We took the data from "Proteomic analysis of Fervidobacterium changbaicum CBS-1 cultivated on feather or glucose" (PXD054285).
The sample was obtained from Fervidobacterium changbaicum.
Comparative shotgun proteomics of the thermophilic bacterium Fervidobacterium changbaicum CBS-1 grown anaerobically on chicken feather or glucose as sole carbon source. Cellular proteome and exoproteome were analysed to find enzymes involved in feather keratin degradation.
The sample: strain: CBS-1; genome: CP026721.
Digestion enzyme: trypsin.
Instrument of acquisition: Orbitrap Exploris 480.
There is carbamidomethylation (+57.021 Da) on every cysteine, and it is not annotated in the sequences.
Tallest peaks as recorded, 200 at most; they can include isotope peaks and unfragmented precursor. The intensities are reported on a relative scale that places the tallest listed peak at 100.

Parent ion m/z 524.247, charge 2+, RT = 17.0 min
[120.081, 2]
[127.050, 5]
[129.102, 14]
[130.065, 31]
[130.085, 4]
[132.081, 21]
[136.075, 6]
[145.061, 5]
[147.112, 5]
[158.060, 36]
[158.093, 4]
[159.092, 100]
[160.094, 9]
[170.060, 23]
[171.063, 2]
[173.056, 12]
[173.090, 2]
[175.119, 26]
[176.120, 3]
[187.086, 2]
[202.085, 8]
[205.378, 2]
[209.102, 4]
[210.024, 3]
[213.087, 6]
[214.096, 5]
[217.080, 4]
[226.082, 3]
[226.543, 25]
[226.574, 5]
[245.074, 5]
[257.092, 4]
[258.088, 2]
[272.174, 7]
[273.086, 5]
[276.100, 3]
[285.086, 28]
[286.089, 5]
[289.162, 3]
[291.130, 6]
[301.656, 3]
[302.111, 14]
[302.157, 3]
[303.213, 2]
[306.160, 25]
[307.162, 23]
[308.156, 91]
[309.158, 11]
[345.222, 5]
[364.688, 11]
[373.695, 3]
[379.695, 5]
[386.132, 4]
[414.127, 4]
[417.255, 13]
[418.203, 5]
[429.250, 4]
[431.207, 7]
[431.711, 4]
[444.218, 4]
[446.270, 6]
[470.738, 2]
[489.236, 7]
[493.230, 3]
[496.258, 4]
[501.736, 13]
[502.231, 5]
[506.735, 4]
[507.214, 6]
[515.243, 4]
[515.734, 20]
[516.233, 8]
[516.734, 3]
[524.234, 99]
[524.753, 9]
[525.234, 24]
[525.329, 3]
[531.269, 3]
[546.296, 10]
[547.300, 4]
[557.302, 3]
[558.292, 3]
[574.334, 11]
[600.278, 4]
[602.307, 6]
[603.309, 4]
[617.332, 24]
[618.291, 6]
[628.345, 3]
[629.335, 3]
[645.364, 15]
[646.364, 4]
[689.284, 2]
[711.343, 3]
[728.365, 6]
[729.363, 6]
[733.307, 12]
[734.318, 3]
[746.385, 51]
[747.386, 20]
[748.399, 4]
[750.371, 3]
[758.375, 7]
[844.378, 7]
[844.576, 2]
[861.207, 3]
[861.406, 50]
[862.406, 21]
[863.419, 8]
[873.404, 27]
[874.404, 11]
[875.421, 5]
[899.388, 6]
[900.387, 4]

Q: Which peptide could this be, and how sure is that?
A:
#1 WDEAENRK, very high, 99%

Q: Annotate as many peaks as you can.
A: 147.112 y1, 303.213 y2, 417.255 y3, 546.296 y4, 617.332 y5, 746.385 y6, 373.695 y6^2, 861.406 y7, 431.207 y7^2, 302.111 b2, 129.102 y1-H2O, 130.085 y1-NH3, 728.365 y6-H2O, 729.363 y6-NH3, 364.688 y6-H2O^2, 844.378 y7-NH3, 515.243 precursor-H2O^2, 515.734 precursor-NH3^2, 159.092 imm W, 160.094 imm W 13C, 431.711 y7^2 13C, 516.233 precursor-NH3^2 13C, 516.734 precursor-NH3^2 13C2, 547.300 y4 13C, 747.386 y6 13C, 862.406 y7 13C

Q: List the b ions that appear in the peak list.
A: b2.